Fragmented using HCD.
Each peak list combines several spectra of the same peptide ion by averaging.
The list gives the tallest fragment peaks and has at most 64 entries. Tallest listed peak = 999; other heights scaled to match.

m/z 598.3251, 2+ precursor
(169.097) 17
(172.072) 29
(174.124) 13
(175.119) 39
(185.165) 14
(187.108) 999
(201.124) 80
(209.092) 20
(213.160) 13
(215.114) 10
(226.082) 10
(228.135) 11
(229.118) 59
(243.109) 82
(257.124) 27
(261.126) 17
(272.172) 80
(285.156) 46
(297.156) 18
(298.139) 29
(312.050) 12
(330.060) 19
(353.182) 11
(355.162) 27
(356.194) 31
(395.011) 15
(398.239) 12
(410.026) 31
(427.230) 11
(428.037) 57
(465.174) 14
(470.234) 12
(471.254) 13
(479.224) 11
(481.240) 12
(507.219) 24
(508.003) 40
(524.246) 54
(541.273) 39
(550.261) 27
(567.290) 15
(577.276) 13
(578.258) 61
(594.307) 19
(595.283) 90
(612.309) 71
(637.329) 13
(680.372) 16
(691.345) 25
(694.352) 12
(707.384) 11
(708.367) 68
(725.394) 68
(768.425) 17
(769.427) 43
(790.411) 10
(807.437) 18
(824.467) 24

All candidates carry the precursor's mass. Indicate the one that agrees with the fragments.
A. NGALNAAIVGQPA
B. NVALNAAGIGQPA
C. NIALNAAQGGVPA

Option A. Per candidate, the matched b and y ions number 10 for A, 4 for B and 2 for C.

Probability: 99%
Explained peaks:
187.108	y2
595.283	b7-NH3
243.109	b3
612.309	b7
708.367	b8-NH3
725.394	b8
524.246	b6-NH3
285.156	int. VGQ
541.273	b6
356.194	b4
172.072	b2
298.139	y3-NH3
257.124	int. NAA
355.162	y4-NH3
824.467	b9
297.156	y3-H2O
807.437	b9-NH3
169.097	y2-H2O
185.165	int. IV-CO
213.160	int. IV
471.254	y5
398.239	int. IVGQ
470.234	b5
228.135	int. LN
707.384	b8-H2O
215.114	a3
226.082	b3-NH3